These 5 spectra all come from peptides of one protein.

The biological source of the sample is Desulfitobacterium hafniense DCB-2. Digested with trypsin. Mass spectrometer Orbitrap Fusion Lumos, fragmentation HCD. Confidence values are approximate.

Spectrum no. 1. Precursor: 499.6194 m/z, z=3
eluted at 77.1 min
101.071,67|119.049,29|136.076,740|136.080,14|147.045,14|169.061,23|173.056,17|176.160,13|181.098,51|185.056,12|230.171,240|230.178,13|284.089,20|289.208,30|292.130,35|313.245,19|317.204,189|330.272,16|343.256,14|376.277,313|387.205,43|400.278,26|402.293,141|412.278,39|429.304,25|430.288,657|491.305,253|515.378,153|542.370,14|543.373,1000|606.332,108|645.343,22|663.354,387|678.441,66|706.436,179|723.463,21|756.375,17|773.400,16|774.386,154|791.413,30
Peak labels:
376.28,y1
491.31,y2
606.33,y3
663.35,y4
791.41,y5
317.20,b1
430.29,b2
543.37,b3
706.44,b4
645.34,y4-H2O
773.40,y5-H2O
774.39,y5-NH3
387.21,y5-H2O++
412.28,b2-H2O
289.21,a1
402.29,a2
515.38,a3
678.44,a4
173.06,int. GD
292.13,int. YQ
101.07,Imm-Q
136.08,Imm-Y
230.17,cleaved tag
Interpretation: [+229.1629]-SLLYQGDDK[+229.1629]
Certainty: 99%
Could also be: none close

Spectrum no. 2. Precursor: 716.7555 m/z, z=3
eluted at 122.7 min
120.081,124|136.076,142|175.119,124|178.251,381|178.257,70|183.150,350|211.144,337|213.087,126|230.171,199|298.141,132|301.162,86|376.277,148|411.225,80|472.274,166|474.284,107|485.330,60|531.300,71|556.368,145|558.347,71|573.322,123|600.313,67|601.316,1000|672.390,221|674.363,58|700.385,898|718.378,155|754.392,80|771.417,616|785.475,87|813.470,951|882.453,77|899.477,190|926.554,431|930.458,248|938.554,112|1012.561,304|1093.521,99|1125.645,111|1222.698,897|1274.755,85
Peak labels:
175.12,y1
474.28,y3
674.36,y5
771.42,y6
899.48,y7
1012.56,y8
1125.65,y9
1222.70,y10
472.27,b3
601.32,b4
700.39,b5
813.47,b6
926.55,b7
754.39,y6-NH3
882.45,y7-NH3
573.32,a4
672.39,a5
785.48,a6
183.15,int. LP-CO
211.14,int. LP
298.14,int. PAE
411.23,int. PAEL
230.17,cleaved tag
Interpretation: [+229.1629]-GGQEVLLPIIQPAELWR
Certainty: 99%
Could also be: none close

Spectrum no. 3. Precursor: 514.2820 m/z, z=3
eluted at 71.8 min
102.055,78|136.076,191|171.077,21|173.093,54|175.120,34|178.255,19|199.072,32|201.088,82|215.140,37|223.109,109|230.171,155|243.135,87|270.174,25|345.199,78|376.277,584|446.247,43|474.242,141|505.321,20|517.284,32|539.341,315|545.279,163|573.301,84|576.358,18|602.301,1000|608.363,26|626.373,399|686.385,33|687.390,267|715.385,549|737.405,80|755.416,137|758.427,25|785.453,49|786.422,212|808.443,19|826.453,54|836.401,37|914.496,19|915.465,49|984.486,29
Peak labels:
376.28,y1
539.34,y2
270.17,y2++
626.37,y3
755.42,y4
826.45,y5
345.20,b1
474.24,b2
545.28,b3
602.30,b4
715.39,b5
786.42,b6
915.47,b7
608.36,y3-H2O
737.41,y4-H2O
808.44,y5-H2O
984.49,b8-H2O
446.25,a2
517.28,a3
687.39,a5
758.43,a6
173.09,int. EA-CO
201.09,int. EA
102.06,Imm-E
136.08,Imm-Y
230.17,cleaved tag
Interpretation: [+229.1629]-DEAGLAESYK[+229.1629]
Certainty: 99%
Could also be: none close

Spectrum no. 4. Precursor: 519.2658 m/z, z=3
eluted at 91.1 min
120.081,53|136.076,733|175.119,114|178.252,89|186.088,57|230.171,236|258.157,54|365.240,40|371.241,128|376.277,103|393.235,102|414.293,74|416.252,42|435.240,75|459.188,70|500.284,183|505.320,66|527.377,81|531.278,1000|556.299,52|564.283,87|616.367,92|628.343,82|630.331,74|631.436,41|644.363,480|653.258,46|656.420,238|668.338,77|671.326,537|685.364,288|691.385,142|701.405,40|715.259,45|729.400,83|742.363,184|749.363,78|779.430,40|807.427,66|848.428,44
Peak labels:
175.12,y1
435.24,y3
564.28,y4
749.36,y6
416.25,b1
531.28,b2
644.36,b3
807.43,b4
258.16,y2-CH4SO
371.24,y3-CH4SO
500.28,y4-CH4SO
628.34,y5-CH4SO
685.36,y6-CH4SO
848.43,y7-CH4SO
616.37,a3
779.43,a4
186.09,int. GQ
136.08,Imm-Y
230.17,cleaved tag
Interpretation: [+229.1629]-WDLYGQELM[+15.9949]R
Certainty: 99%
Could also be: none close

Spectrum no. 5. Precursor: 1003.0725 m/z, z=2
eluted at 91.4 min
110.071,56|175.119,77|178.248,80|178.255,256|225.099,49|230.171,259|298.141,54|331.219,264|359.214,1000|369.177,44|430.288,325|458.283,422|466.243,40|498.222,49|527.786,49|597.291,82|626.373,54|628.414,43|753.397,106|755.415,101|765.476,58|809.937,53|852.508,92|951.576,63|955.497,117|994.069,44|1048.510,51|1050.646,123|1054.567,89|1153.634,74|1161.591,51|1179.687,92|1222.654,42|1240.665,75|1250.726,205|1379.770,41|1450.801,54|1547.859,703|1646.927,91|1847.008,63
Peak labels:
175.12,y1
628.41,y5
765.48,y6
852.51,y7
951.58,y8
1050.65,y9
1179.69,y10
1250.73,y11
1379.77,y12
1450.80,y13
1547.86,y14
1646.93,y15
359.21,b1
458.28,b2
626.37,b4
755.42,b5
955.50,b7
1054.57,b8
1153.63,b9
1240.67,b10
753.40,b12++
809.94,b13++
1222.65,b10-H2O
331.22,a1
430.29,a2
994.07,p-H2O++
225.10,int. SH
298.14,int. PAE
369.18,int. PAEA
466.24,int. SHQL
498.22,int. PAEAE
597.29,int. PAEAEV
110.07,Imm-H
230.17,cleaved tag
Interpretation: [+229.1629]-EVPAEAEVVSHQLLVR
Certainty: 99%
Could also be: none close

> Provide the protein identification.
Proline--tRNA ligase (proS, B8FR28).

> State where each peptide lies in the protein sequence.
EVPAEAEVVSHQLLVR (13-28), GGQEVLLPIIQPAELWR (65-81), WDLYGQELMR (86-95), DEAGLAESYK (166-175), SLLYQGDDK (281-289).

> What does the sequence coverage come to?
62 of its 575 residues (11%).